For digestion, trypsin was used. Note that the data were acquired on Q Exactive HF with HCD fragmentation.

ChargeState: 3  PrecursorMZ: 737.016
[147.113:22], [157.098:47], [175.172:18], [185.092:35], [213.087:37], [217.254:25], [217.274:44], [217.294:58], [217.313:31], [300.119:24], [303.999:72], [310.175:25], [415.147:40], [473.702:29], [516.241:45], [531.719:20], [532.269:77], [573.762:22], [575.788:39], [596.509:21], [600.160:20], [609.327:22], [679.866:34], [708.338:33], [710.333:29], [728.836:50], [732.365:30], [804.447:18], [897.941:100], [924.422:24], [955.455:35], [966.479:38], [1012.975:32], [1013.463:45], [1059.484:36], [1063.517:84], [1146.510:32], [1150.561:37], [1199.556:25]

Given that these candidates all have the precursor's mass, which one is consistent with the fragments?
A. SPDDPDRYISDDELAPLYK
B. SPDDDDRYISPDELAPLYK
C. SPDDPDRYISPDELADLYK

Choice C (SPDDPDRYISPDELADLYK). How many b and y ions does each candidate match? 16 for A, 8 for B and 18 for C.

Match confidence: 99%
What each peak is: {"y1": 147.113, "a2": 157.098, "b2": 185.092, "int. PD": 213.087, "b3": 300.119, "y2": 310.175, "b4": 415.147, "b8²⁺": 473.702, "y9²⁺": 532.269, "b10²⁺": 573.762, "y10²⁺": 575.788, "y5": 609.327, "int. PDRYIS": 732.365, "y15²⁺": 897.941, "y16²⁺": 955.455, "y8": 966.479, "y17²⁺": 1012.975, "b9": 1059.484, "y9": 1063.517, "b10": 1146.510, "y10": 1150.561}